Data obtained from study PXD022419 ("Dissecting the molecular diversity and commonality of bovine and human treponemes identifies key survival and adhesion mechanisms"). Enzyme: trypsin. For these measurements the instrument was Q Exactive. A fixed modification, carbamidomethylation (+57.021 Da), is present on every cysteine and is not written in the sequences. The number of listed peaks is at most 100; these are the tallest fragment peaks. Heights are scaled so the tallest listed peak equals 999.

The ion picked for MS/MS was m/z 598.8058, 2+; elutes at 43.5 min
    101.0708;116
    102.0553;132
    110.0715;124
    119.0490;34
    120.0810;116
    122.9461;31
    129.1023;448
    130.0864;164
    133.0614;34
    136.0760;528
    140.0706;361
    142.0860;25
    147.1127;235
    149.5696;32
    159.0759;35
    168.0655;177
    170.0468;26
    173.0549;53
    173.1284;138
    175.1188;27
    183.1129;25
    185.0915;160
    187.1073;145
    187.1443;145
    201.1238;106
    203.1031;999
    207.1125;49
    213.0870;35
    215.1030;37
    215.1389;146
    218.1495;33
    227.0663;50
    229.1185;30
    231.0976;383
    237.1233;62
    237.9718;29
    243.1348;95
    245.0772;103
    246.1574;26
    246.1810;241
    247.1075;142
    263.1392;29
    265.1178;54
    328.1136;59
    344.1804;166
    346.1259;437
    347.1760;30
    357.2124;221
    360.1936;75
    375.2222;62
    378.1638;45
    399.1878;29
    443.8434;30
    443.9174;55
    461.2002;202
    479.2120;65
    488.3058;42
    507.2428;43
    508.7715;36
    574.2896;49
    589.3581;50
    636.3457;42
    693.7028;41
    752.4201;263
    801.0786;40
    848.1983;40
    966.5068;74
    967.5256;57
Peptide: TEDVYTIEVK [99%]
PTMs: none
Theoretical neutral mass: 1195.5972 Da
Error: -0.2 ppm
Matched intensity: 71%
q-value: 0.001
From protein: Ig-like domain-containing protein (TPHV1_120073, A0A0B7GQT3)
Position in protein: 291-300
Specificity: one end was not made by the enzyme
Residues whose order the peaks leave open: T1-E2
Peaks accounted for: 102.0553 [Imm-E] | 129.1023 [y1-H2O] | 130.0864 [y1-NH3] | 136.0760 [Imm-Y] | 147.1127 [y1] | 187.1073 [DV-CO internal] | 187.1443 [TI-CO internal] | 201.1238 [EV-CO internal] | 203.1031 [a2] | 213.0870 [b2-H2O] | 215.1030 [DV internal] | 215.1389 [TI internal] | 227.0663 [ED-H2O internal] | 229.1185 [EV internal] | 231.0976 [b2] | 237.1233 [YT-CO internal] | 243.1348 [IE internal] | 245.0772 [ED internal] | 246.1810 [y2] | 247.1075 [YT-H2O internal] | 263.1392 [VY internal] | 265.1178 [YT internal] | 328.1136 [b3-H2O] | 344.1804 [TIE internal] | 346.1259 [b3] | 357.2124 [y3-H2O] | 375.2222 [y3] | 378.1638 [DVY internal] | 479.2120 [DVYT internal] | 488.3058 [y4] | 507.2428 [YTIE internal] | 589.3581 [y5] | 752.4201 [y6] | 966.5068 [y8]